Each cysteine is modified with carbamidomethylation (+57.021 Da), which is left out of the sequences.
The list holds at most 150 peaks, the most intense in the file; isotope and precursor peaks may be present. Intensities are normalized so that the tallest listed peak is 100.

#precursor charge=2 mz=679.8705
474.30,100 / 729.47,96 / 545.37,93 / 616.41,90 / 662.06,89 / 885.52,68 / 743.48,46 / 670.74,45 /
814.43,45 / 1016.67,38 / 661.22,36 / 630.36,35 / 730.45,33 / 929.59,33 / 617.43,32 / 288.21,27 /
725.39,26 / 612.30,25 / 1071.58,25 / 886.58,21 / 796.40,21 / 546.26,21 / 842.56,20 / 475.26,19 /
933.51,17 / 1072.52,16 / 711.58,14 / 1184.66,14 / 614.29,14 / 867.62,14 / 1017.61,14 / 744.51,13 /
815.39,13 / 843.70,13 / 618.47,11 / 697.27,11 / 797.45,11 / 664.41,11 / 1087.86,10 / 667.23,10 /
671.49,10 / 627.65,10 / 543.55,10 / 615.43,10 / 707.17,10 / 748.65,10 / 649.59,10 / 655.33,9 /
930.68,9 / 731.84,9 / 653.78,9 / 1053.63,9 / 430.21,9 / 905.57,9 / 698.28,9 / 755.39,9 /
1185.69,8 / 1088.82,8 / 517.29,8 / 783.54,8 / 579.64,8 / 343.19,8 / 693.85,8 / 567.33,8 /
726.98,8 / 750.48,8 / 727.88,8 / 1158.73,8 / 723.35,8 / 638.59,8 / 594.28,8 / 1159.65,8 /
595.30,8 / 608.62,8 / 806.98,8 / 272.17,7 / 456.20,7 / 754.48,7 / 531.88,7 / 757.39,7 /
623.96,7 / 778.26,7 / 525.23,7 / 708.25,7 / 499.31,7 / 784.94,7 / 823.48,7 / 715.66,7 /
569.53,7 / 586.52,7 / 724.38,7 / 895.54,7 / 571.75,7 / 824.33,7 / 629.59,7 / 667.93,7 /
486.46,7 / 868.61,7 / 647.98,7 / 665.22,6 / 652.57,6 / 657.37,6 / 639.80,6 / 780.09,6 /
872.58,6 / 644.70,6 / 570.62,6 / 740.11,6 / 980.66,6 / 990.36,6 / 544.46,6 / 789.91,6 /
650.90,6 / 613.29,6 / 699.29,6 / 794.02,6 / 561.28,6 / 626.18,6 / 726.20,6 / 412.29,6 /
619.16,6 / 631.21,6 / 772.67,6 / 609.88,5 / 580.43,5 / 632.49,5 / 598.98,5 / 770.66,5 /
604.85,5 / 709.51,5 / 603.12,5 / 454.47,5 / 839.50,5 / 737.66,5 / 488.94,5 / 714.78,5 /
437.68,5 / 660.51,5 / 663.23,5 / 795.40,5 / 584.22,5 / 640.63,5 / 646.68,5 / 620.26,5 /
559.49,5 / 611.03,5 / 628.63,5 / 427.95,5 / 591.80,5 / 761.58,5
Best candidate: AEAASSLLAAWLR - 99%
PTMs: none; Elemental formula: C61H99N17O18; Explained intensity: 56%; Bond coverage: 11 of 12; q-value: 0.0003; Protein match: MIF4G domain-containing protein (CHLRE_12g524100v5, A0A2K3D496); Neutral mass: 1357.726 Da; Order taken from the database: A1-E2
Fragment assignments:
* 272.17 = b3+
* 288.21 = y2+
* 343.19 = b4+
* 412.29 = b5-H2O+
* 430.21 = b5+
* 474.30 = y3+
* 475.26 = y3+ 13C
* 499.31 = b6-H2O+
* 517.29 = b6+
* 545.37 = y4+
* 546.26 = y4+ 13C
* 612.30 = b7-H2O+
* 613.29 = b7-H2O+ 13C
* 616.41 = y5+
* 617.43 = y5+ 13C
* 630.36 = b7+
* 631.21 = b7+ 13C
* 670.74 = parent-H2O++
* 725.39 = b8-H2O+
* 726.20 = b8-H2O+ 13C
* 729.47 = y6+
* 730.45 = y6+ 13C
* 743.48 = b8+
* 744.51 = b8+ 13C
* 796.40 = b9-H2O+
* 797.45 = b9-H2O+ 13C
* 814.43 = b9+
* 815.39 = b9+ 13C
* 842.56 = y7+
* 843.70 = y7+ 13C
* 885.52 = b10+
* 886.58 = b10+ 13C
* 929.59 = y8+
* 930.68 = y8+ 13C
* 1016.67 = y9+
* 1017.61 = y9+ 13C
* 1053.63 = b11-H2O+
* 1071.58 = b11+
* 1072.52 = b11+ 13C
* 1158.73 = y11+
* 1184.66 = b12+
* 1185.69 = b12+ 13C

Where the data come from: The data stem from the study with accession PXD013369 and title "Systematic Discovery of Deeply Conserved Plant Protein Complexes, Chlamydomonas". The material is from Chlamydomonas reinhardtii. Digestion was done with trypsin. Fragments were measured at unit resolution, so match them within 0.5 m/z.